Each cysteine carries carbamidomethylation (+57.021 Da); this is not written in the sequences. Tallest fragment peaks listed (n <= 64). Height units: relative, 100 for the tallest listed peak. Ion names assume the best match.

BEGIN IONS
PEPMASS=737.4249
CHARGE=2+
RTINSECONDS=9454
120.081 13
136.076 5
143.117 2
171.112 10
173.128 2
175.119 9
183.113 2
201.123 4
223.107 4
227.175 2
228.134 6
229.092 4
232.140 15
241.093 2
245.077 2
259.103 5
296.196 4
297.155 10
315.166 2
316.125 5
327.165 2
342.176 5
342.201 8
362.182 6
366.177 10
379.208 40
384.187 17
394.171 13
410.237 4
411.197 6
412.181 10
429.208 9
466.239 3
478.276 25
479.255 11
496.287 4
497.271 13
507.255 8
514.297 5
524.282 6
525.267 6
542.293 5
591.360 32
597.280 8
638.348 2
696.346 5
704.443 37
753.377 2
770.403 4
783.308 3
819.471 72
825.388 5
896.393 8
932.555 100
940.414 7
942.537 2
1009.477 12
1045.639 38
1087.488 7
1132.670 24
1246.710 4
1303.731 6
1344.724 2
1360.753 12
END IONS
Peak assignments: 175.119 (y1), 232.140 (y2), 379.208 (y3), 478.276 (y4), 591.360 (y5), 704.443 (y6), 819.471 (y7), 410.237 (y7++), 932.555 (y8), 1045.639 (y9), 1132.670 (y10), 1246.710 (y11), 1303.731 (y12), 1360.753 (y13), 171.112 (b2), 228.134 (b3), 342.176 (b4), 429.208 (b5), 542.293 (b6), 770.403 (b8), 362.182 (y3-NH3), 411.197 (b5-H2O), 412.181 (b5-NH3), 524.282 (b6-H2O), 525.267 (b6-NH3), 638.348 (b7-NH3), 753.377 (b8-NH3), 143.117 (a2), 514.297 (a6), 173.128 (internal SL-CO), 183.113 (internal SL-H2O), 201.123 (internal SL), 227.175 (internal LL), 229.092 (internal GGN), 241.093 (internal GNS-H2O), 259.103 (internal GNS), 297.155 (internal NSL-H2O), 315.166 (internal NSL), 316.125 (internal GGNS), 342.201 (internal LLD), 120.081 (imm. F)
ID: LGGNSLLDILVFGR
Estimated confidence: 99%
Other contenders: none
PTMs: none; Chemical formula: C67H112N18O19; Calculated mass: 1472.8351 Da; Precursor mass error: +0.1 ppm; Matched intensity: 78%; Backbone bonds with an ion: 13 of 13; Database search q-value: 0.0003; Precursor neutral mass: 1472.835 Da; Order not fixed by the main ion series: none

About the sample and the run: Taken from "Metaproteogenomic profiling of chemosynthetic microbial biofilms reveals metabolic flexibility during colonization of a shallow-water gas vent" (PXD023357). Protease: trypsin.